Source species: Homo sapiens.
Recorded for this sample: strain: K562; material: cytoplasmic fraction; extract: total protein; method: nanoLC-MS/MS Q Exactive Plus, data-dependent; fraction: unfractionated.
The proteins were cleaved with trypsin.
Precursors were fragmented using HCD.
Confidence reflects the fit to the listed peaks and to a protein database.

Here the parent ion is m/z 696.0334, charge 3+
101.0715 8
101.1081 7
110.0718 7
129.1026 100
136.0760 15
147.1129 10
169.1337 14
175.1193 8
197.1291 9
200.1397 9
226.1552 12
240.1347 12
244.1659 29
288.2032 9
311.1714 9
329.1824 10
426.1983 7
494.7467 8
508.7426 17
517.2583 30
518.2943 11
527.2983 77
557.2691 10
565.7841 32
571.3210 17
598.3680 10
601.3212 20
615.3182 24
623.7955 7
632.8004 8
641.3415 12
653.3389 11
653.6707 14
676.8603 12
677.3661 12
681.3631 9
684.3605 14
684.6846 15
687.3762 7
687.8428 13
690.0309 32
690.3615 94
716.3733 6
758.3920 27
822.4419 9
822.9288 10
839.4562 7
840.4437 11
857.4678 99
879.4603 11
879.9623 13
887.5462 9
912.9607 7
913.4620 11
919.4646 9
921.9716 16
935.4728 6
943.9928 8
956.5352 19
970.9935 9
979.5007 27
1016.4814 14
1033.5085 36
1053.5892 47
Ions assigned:
- y1 +K, 147.1129
- y2 +P, 244.1659
- y5 +RPT, 598.3680
- y7 +C(+57.02)V, 857.4678
- y8 +V, 956.5352
- y9 +P, 1053.5892
- y9^2, 527.2983
- y12^2 +GGN, 641.3415
- y13^2 +A, 676.8603
- y14^2 +Y, 758.3920
- y15^2 +K, 822.4419
- y16^2 +N, 879.4603
- y18^2 +AE, 979.5007
- y18^3, 653.3389
- b2 +KA, 200.1397
- b3 +E, 329.1824
- b5 +NK, 571.3210
- b9, 919.4646
- b10 +N, 1033.5085
- b10^2, 517.2583
- b11^2 +P, 565.7841
- b12^2 +V, 615.3182
- b17^2, 921.9716
- y1-H2O, 129.1026
- y2-H2O, 226.1552
- y7-H2O, 839.4562
- y7-NH3, 840.4437
- y9-H2O^2, 518.2943
- y17-NH3^2, 935.4728
- y18-NH3^2, 970.9935
- b3-H2O, 311.1714
- b4-NH3, 426.1983
- b6-H2O, 716.3733
- b10-NH3, 1016.4814
- b10-NH3^2, 508.7426
- b11-NH3^2, 557.2691
- b17-H2O^2, 912.9607
- b17-NH3^2, 913.4620
- a1, 101.1081
- precursor-H2O^3, 690.0309
- precursor-NH3^3, 690.3615
- internal-PV-CO, 169.1337
- internal-PV, 197.1291
- Imm-Y, 136.0760
- y18^3 13C, 653.6707
- y13^2 13C, 677.3661
- y16^2 13C, 879.9623
Candidate: KAENKYAGGNPVC(+57.02)VRPTPK
Estimated confidence: 99%
Alternatives: none
Elemental formula: C90H148N28O27S; Monoisotopic mass: 2085.0789 Da; Precursor error: -0.3 ppm; Species: Homo sapiens; Neutral mass: 2085.078 Da; Stretches of unproven order: C13-V14, R15-T17